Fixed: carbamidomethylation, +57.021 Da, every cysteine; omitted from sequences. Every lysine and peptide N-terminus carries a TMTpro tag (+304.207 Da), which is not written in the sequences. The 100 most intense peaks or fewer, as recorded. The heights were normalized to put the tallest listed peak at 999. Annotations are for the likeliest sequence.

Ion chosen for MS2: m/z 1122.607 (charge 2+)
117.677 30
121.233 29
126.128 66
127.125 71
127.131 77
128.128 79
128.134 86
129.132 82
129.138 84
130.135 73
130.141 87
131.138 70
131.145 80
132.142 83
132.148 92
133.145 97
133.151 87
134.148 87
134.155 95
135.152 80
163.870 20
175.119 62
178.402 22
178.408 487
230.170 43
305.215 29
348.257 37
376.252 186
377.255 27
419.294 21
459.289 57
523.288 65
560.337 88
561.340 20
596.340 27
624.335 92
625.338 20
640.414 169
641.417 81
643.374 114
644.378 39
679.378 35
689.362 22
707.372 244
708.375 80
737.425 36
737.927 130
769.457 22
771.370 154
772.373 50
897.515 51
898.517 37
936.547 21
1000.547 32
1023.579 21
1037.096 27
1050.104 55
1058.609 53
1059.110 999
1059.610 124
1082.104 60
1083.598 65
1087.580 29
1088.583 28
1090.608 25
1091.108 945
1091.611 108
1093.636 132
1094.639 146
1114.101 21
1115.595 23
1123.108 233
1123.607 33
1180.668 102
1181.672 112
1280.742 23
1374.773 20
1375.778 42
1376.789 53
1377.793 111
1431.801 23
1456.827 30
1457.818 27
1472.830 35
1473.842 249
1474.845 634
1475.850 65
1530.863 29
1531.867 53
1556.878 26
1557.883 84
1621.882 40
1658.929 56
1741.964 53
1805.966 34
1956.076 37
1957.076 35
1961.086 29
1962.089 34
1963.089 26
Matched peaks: reporter ion 126.128, reporter ion 127.125, reporter ion 127.131, reporter ion 128.128, reporter ion 128.134, reporter ion 129.132, reporter ion 129.138, reporter ion 130.135, reporter ion 130.141, reporter ion 131.138, reporter ion 131.145, reporter ion 132.142, reporter ion 132.148, reporter ion 133.145, reporter ion 133.151, reporter ion 134.148, reporter ion 134.155, reporter ion 135.152, y1 175.119, cleaved tag 305.215, a1 348.257, b1 376.252, b1 13C 377.255, b2-CH4SO 459.289, b2 523.288, b3-CH4SO 560.337, b3-CH4SO 13C 561.340, a3 596.340, b3 624.335, b3 13C 625.338, y6 640.414, y6 13C 641.417, b4-CH4SO 707.372, b4-CH4SO 13C 708.375, y15²⁺ 737.425, y7 769.457, b4 771.370, b4 13C 772.373, y9 897.515, y9 13C 898.517, b7-CH4SO 1000.547, b8-CH4SO 1087.580, b8-CH4SO 13C 1088.583, p-CH4SO²⁺ 1090.608, y11 1093.636, y11 13C 1094.639, p-NH3²⁺ 1114.101, y12 1180.668, y12 13C 1181.672, y14 1376.789, y15-NH3 1456.827, y15-NH3 13C 1457.818, y15 1473.842, y16-CH4SO 1556.878
Call: AM[Oxidation]TM[Oxidation]PPVSPVGAEGPVVLR 99%
Chemical formula: C92[13C]7H167N23[15N]2O29S2; Bonds covered: 11 of 18; Protein: Spectrin beta chain, non-erythrocytic 2 (SPTBN2, O15020); Location: 2352-2370; Organism: Homo sapiens; Measured neutral mass: 2243.199 Da

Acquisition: The sample is from Homo sapiens. The enzyme used for digestion was trypsin. Instrument = Orbitrap Fusion Lumos; fragmentation = HCD.